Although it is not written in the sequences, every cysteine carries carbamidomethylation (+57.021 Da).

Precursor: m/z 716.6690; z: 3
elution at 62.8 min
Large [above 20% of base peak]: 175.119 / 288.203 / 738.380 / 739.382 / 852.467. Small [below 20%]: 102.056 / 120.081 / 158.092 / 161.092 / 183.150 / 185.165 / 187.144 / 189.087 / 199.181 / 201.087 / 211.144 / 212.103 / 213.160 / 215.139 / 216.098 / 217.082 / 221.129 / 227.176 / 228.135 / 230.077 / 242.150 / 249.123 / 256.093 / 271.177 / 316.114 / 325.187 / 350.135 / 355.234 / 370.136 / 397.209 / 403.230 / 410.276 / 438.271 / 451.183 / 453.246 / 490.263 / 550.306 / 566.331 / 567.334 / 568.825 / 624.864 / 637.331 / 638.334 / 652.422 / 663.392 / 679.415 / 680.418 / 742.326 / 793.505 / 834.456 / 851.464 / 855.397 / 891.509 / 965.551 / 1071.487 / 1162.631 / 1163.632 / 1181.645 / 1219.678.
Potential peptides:
- TSFDEAIAELDTLSEESYK - very likely
Chemical formula: C93H142N20O38; Theoretical neutral mass: 2146.9794 Da; Mass error: +2.7 ppm; Neutral mass: 2146.985 Da
Labelled peaks: 397.209 (y3), 742.326 (y6), 1071.487 (y9), 189.087 (b2), 451.183 (b4), 161.092 (a2), 102.056 (imm(E)), 120.081 (imm(F))

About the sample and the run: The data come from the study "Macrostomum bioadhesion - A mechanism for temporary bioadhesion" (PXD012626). In terms of species, the sample is from Macrostomum lignano. Sample details: strain: DV1; material: tail tissue; extract: deglycosylated. Digested with trypsin. Measured on Q Exactive (HCD).